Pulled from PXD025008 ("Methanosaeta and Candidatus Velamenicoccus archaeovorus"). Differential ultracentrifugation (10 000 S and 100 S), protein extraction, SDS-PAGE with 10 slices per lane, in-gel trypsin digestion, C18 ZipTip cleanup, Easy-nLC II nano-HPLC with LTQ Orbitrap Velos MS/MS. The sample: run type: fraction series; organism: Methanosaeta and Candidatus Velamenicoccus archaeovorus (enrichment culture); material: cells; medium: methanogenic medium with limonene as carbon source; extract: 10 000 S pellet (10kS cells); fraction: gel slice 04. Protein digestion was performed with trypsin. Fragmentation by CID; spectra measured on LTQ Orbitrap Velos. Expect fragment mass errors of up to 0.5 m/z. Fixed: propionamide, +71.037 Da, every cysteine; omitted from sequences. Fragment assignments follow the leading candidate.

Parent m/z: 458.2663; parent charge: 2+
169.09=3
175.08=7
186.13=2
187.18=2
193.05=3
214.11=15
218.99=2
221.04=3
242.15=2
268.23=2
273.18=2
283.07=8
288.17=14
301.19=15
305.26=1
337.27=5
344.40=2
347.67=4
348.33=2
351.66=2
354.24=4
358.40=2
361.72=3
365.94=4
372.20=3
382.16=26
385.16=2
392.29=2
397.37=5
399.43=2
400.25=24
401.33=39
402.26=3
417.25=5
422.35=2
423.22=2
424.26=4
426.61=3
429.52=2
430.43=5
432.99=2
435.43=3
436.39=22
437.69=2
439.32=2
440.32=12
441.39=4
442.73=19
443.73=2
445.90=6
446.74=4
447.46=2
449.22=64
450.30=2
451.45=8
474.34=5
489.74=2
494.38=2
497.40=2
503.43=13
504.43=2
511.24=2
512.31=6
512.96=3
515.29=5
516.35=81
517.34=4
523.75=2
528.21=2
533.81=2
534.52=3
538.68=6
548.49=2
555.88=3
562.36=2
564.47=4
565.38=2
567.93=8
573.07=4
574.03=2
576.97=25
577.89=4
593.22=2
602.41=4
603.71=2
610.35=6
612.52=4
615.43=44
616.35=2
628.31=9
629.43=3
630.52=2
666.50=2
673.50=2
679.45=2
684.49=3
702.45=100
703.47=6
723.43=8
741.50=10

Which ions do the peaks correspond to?
y1 at 175.08, y2 at 288.17, y3 at 401.33, y4 at 516.35, y5 at 615.43, y6 at 702.45, b3 at 214.11, b4 at 301.19, b5 at 400.25, b6 at 515.29, b7 at 628.31, b8 at 741.50, y6-H2O at 684.49, b5-H2O at 382.16, b7-H2O at 610.35, b8-H2O at 723.43, a3 at 186.13, prec-H2O++ at 449.22, y3 isotope at 402.26, y4 isotope at 517.34, y5 isotope at 616.35, b7 isotope at 629.43, y6 isotope at 703.47

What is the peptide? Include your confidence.
* GGVSVDLLR (99%)

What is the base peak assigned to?
m/z 702.45, ion y6, the last 6 residues (SVDLLR), charge 1+.

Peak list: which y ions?
y1, y2, y3, y4, y5 and y6.